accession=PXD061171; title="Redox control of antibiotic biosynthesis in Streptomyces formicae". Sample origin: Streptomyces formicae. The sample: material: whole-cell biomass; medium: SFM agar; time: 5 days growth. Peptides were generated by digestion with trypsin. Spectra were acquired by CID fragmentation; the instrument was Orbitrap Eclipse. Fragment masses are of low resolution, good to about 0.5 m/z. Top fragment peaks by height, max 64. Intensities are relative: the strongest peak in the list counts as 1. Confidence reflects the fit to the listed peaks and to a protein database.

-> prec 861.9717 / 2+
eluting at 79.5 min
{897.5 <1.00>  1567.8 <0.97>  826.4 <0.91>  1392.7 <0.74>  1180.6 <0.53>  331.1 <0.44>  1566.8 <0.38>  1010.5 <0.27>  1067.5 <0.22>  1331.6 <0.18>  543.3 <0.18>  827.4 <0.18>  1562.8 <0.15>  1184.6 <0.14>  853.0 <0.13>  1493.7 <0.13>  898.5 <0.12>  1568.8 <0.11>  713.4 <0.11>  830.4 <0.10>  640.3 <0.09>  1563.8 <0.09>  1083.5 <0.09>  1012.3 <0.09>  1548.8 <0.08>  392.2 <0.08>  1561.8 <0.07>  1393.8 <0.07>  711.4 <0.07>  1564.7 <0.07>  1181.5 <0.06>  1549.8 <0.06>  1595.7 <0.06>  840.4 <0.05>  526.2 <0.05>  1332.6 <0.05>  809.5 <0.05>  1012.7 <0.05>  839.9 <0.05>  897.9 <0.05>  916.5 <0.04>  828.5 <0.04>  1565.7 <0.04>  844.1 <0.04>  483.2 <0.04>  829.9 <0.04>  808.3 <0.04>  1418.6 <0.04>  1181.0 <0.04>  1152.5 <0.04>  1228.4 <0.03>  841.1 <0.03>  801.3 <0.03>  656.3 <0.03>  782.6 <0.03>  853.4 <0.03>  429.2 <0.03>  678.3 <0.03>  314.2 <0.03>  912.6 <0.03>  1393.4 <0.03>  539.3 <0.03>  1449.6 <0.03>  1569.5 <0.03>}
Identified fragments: 331.1 y3 +GVR, 543.3 y5 +PD, 656.3 y6 +L, 713.4 y7 +G, 1012.3 y10 +DAL, 1083.5 y11 +A, 1184.6 y12 +T, 1331.6 y13 +F, 392.2 b1 +[TMTpro]-S, 539.3 b2 +F, 640.3 b3 +T, 711.4 b4 +A, 1010.5 b7 +DAL, 1067.5 b8 +G, 1180.6 b9 +L, 1392.7 b11 +PD, 1449.6 b12 +G, 1548.8 b13 +V, 429.2 y4-NH3, 526.2 y5-NH3, 826.4 y8 or b5, 897.5 y9 or b6, 853.0 precursor-H2O^2+, 1332.6 y13 isotope, 1549.8 b13 isotope
Leading candidate: [TMTpro]-SFTADALGLPDGVR
Probability: 99%
Molecular formula: C70[13C]7H124N18[15N]2O24
Theoretical neutral mass: 1721.9273 Da
Cleavages seen: 10 of 13
Source protein: DUF4232 domain-containing protein (KY5_5273c, A0A291QF04)
Neutral mass: 1721.929 Da
Order taken from the database: D5-L7, P10-D11